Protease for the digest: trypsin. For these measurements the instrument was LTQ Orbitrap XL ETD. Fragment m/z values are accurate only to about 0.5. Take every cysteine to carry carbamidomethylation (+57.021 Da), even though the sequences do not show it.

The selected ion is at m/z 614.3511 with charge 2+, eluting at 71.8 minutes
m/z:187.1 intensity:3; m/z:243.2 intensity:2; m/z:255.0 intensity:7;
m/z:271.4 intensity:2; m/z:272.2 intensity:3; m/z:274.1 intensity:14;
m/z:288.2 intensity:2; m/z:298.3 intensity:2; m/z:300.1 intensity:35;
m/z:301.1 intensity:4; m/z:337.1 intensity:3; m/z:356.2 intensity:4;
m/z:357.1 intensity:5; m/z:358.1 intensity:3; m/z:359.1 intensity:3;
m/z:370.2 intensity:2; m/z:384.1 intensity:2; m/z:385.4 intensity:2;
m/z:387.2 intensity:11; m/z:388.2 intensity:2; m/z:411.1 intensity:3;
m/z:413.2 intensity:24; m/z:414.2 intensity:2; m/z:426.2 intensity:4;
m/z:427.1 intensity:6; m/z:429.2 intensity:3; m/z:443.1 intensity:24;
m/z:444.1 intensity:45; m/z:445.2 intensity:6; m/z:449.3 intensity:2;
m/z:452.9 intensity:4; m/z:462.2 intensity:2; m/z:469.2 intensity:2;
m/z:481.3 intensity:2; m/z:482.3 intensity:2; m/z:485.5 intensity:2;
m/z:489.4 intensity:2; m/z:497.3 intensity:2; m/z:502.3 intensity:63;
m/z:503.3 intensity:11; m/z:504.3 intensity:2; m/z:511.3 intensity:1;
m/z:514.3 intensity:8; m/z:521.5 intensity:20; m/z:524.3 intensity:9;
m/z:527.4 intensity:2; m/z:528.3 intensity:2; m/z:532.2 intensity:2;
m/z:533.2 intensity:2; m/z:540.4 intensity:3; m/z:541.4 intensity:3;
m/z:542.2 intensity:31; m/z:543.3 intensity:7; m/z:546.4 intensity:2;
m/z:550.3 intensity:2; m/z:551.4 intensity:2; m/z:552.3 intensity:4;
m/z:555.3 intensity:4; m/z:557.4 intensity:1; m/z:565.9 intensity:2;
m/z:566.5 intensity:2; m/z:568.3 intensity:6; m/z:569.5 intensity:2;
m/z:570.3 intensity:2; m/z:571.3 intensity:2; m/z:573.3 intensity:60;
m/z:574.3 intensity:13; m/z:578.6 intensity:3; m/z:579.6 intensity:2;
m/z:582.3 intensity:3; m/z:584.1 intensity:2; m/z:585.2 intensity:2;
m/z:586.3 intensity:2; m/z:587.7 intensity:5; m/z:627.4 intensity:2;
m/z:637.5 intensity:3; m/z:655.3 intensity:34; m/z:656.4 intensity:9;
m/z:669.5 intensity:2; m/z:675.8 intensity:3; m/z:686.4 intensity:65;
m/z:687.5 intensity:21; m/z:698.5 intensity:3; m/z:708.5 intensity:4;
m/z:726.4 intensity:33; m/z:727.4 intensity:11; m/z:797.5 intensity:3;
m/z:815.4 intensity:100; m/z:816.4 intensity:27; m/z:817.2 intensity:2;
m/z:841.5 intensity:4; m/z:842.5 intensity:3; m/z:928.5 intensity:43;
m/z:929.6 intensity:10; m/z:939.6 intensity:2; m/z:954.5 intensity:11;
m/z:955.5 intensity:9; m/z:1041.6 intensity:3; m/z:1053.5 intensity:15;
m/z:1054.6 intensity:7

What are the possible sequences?
DALLELADIVR (prob. 99%)

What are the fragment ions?
mz,ion
815.4,y7
686.4,y6
502.3,y4
573.3,y5
928.5,y8
300.1,b3
655.3,b6
726.4,b7
542.2,b5
816.4,y7 isotope
413.2,b4
687.5,y6 isotope
521.5,y9²⁺
1053.5,b10
274.1,y2
574.3,y5 isotope
954.5,b9
503.3,y4 isotope
727.4,b7 isotope
387.2,y3
929.6,y8 isotope
656.4,b6 isotope
524.3,b5-H2O
514.3,a5
1054.6,b10 isotope
543.3,b5 isotope
841.5,b8
555.3,y5-H2O
187.1,b2
272.2,a3
1041.6,y9
414.2,b4 isotope
627.4,a6
388.2,y3 isotope